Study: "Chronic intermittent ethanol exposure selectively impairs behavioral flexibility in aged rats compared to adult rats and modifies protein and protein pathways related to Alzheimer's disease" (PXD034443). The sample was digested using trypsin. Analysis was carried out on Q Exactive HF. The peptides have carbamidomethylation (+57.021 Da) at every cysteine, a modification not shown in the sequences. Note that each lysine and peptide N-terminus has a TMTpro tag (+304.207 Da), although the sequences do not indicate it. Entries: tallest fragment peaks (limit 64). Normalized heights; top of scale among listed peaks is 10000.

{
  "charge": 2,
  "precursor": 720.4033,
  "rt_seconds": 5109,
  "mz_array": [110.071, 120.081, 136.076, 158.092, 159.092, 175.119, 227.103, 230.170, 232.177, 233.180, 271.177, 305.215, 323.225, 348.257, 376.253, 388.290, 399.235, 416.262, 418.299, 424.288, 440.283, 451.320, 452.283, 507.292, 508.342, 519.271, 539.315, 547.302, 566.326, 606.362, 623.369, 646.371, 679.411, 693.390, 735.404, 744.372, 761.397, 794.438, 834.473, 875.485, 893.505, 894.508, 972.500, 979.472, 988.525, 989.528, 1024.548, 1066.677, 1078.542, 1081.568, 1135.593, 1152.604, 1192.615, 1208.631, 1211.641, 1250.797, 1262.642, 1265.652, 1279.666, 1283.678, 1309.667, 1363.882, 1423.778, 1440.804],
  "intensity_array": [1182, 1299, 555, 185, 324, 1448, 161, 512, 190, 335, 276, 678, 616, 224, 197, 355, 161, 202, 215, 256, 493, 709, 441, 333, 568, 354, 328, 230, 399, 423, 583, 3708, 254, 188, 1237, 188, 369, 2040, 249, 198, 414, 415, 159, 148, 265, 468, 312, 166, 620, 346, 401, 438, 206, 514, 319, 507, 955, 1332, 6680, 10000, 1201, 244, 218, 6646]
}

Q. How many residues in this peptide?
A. Residues: 10.

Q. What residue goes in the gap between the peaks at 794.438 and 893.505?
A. Measured gap 99.067 versus residue mass 99.068: a match to valine (V).

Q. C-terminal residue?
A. Arginine (R).

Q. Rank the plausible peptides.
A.
#1 FNLDVMGAIR: 99%

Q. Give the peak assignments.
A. [(175.119, "y1"), (416.262, "y4"), (547.302, "y5"), (646.371, "y6"), (761.397, "y7"), (988.525, "y9"), (452.283, "b1"), (566.326, "b2"), (679.411, "b3"), (794.438, "b4"), (893.505, "b5"), (1024.548, "b6"), (1081.568, "b7"), (1152.604, "b8"), (158.092, "y1-NH3"), (271.177, "y2-NH3"), (399.235, "y4-NH3"), (744.372, "y7-NH3"), (424.288, "a1"), (120.081, "immonium F"), (305.215, "tag ion"), (894.508, "b5 iso1")]

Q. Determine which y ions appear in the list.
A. y1, y4, y5, y6, y7 and y9.

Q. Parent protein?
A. Integrin alpha-7 (Itga7, Q63258), residues 34 to 43.

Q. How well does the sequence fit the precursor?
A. The m/z calculates to 720.4036, so the error is -0.5 ppm.